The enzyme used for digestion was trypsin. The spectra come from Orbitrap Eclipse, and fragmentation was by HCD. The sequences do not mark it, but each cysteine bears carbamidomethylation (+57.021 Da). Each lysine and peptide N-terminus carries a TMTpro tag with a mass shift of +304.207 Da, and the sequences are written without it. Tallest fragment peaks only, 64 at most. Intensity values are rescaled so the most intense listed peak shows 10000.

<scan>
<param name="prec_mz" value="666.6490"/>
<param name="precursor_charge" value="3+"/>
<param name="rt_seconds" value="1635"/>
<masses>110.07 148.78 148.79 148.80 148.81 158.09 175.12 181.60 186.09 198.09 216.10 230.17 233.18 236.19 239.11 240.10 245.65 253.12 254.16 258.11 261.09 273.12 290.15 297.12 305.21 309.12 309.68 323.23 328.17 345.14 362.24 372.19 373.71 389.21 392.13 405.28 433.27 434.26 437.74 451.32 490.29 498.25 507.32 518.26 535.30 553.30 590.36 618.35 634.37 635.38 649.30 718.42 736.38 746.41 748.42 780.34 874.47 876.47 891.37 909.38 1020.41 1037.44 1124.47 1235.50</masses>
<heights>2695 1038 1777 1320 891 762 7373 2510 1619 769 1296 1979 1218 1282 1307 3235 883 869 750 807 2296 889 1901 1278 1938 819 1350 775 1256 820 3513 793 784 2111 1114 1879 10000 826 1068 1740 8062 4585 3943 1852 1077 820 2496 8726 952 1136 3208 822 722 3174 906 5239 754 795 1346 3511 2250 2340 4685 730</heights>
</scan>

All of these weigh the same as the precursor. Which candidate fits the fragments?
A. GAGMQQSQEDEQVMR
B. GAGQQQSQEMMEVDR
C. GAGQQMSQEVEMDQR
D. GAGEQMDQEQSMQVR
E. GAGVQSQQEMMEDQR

Option: B; peptide: GAGQQQSQEMMEVDR.

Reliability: very strong
Fragment ions:
y1-NH3: 158.09
y1: 175.12
int. GQ: 186.09
int. QS-H2O: 198.09
int. QS: 216.10
int. QE-H2O: 240.10
int. QE: 258.11
int. EM: 261.09
y2-NH3: 273.12
y2: 290.15
cleaved tag: 305.21
int. SQE: 345.14
b1: 362.24
y3-NH3: 372.19
y3: 389.21
int. EMM: 392.13
a2: 405.28
b2: 433.27
b3: 490.29
y4: 518.26
a4: 590.36
b4: 618.35
y5: 649.30
a5: 718.42
b5: 746.41
y6: 780.34
b6: 874.47
y7-H2O: 891.37
y7: 909.38
y8-NH3: 1020.41
y8: 1037.44
y9: 1124.47
y10-NH3: 1235.50